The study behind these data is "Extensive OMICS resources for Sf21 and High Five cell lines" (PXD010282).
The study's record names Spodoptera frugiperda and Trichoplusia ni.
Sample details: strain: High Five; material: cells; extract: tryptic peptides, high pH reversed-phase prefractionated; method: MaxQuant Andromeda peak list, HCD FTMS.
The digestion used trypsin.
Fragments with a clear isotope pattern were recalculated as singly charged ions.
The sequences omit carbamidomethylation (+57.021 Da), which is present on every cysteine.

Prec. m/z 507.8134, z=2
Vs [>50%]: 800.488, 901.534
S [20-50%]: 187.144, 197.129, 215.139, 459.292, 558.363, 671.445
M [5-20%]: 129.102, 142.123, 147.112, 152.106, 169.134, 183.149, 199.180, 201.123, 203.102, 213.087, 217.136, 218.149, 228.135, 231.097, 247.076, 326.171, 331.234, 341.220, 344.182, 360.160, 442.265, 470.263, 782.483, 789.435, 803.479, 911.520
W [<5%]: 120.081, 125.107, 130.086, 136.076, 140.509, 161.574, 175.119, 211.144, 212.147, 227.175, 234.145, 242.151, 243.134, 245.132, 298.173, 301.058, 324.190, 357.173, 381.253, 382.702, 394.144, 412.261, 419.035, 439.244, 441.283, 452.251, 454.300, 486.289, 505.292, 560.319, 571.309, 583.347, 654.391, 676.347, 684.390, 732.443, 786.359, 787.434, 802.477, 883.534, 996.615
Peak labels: 129.102 -> y(1)-H2O, 130.086 -> y(1)-NH3, 147.112 -> y(1), 187.144 -> a(2), 197.129 -> b(2)-H2O, 201.123 -> y(2)-NH3, 203.102 -> int. TE-CO, 213.087 -> int. TE-H2O, 215.139 -> b(2), 218.149 -> y(2), 228.135 -> int. VQ, 231.097 -> int. TE, 242.151 -> int. QL, 243.134 -> int. EL, 326.171 -> b(3)-H2O, 331.234 -> y(3), 341.220 -> int. LVQ, 344.182 -> b(3), 441.283 -> y(4)-H2O, 442.265 -> y(4)-NH3, 454.300 -> int. LVQL, 459.292 -> y(4), 470.263 -> int. ELVQ, 558.363 -> y(5), 671.445 -> y(6), 684.390 -> b(6), 782.483 -> y(7)-H2O, 800.488 -> y(7), 901.534 -> y(8)
Top hit: LTELVQLAK (confident)
Precursor error: +0.1 ppm
Matched intensity: 74%
Order not shown by the fragments: none